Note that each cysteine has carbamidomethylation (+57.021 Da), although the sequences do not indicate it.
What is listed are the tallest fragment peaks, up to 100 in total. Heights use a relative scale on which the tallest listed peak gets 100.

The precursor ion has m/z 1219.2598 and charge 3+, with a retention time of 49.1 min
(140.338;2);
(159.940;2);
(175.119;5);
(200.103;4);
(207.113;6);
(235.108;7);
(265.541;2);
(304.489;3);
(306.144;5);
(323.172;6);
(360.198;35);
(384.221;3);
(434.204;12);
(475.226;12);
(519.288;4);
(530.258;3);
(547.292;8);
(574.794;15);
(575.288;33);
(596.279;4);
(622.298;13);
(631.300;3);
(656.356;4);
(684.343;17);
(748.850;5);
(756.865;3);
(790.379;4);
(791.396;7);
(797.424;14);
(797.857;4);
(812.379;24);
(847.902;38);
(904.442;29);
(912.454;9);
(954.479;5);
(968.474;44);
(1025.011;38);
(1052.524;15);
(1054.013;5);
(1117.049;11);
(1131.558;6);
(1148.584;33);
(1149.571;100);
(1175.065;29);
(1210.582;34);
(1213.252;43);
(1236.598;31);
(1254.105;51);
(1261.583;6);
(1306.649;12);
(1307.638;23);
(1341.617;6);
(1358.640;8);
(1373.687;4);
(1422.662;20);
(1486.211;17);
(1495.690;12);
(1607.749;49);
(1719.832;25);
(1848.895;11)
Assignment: AYAQIHLDDMTVHQALQLGQDASPPYGIFN[Deamidated]GQR (prob. 0.99)
Mods: deamidation on N30 | Monoisotopic mass: 3654.7525 Da | Explained intensity: 81% | Bonds covered: 23 of 32 | Measured neutral mass: 3654.758 Da
Interpreted peaks:
mz,ion
1149.571,y10
1254.105,b23++
1607.749,y15
968.474,b17++
1213.252,p-H2O+++
847.902,b15++
1025.011,b18++
360.198,y3
1210.582,b22++
575.288,y10++
1236.598,y11
1175.065,b21++
904.442,b16++
812.379,b14++
1307.638,y12
1422.662,y13
684.343,b6
1052.524,y9
797.424,b7
622.298,y5
475.226,y4
434.204,b4
1495.690,b13
1848.895,y17
912.454,b8
1358.640,b12
547.292,b5
235.108,b2
207.113,a2
1341.617,b12-NH3
306.144,b3
175.119,y1
200.103,int. AQ
656.356,a6
530.258,b5-NH3

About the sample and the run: Sample from Arabidopsis thaliana. The protease here was trypsin.